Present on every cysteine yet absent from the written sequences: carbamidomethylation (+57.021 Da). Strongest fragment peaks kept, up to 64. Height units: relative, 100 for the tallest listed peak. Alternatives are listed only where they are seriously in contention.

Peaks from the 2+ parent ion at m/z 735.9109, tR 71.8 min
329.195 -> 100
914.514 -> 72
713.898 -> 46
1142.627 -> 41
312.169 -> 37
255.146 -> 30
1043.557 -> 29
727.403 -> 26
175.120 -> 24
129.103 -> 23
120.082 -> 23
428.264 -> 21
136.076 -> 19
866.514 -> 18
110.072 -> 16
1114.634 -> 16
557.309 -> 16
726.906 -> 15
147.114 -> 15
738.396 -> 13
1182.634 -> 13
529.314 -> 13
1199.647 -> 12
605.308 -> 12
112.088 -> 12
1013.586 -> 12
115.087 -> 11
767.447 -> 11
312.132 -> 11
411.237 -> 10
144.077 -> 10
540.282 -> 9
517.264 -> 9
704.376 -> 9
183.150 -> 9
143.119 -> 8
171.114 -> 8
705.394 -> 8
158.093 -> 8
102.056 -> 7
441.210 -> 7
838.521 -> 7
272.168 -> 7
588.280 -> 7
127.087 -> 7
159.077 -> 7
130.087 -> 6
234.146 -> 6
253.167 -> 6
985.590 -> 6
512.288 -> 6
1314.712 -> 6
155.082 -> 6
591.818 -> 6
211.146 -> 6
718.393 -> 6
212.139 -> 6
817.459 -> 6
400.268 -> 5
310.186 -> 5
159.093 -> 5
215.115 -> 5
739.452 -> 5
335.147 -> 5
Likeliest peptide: TGIREPIVFEGPR
Reliability: high
Mods: none
Monoisotopic mass: 1469.7991 Da
Explained intensity: 72%
Bonds covered: 10 of 12
Precursor neutral mass: 1469.807 Da
Explained peaks: {"y1": 175.120, "y3": 329.195, "y5": 605.308, "y6": 704.376, "y7": 817.459, "y8": 914.514, "y9": 1043.557, "b2": 159.077, "b4": 428.264, "b5": 557.309, "b7": 767.447, "b8": 866.514, "b9": 1013.586, "b10": 1142.627, "b11": 1199.647, "y1-NH3": 158.093, "y2-NH3": 255.146, "y3-NH3": 312.169, "y4-NH3": 441.210, "y5-NH3": 588.280, "b4-NH3": 411.237, "b5-NH3": 540.282, "b11-NH3 2+": 591.818, "a4": 400.268, "a5": 529.314, "a7": 739.452, "a8": 838.521, "a9": 985.590, "a10": 1114.634, "precursor-H2O 2+": 726.906, "precursor-NH3 2+": 727.403, "internal GP-CO": 127.087, "internal GI-CO": 143.119, "internal GP": 155.082, "internal GI": 171.114, "internal PI-CO": 183.150, "internal PI": 211.146, "immonium E": 102.056, "immonium R-NH3": 112.088, "immonium F": 120.082}

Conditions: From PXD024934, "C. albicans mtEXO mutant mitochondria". The biological source of the sample is Candida albicans. The sample: material: isolated mitochondria; extract: FASP trypsin digest. Proteins were proteolysed with trypsin. Recorded with HCD fragmentation (instrument: LTQ Orbitrap Elite).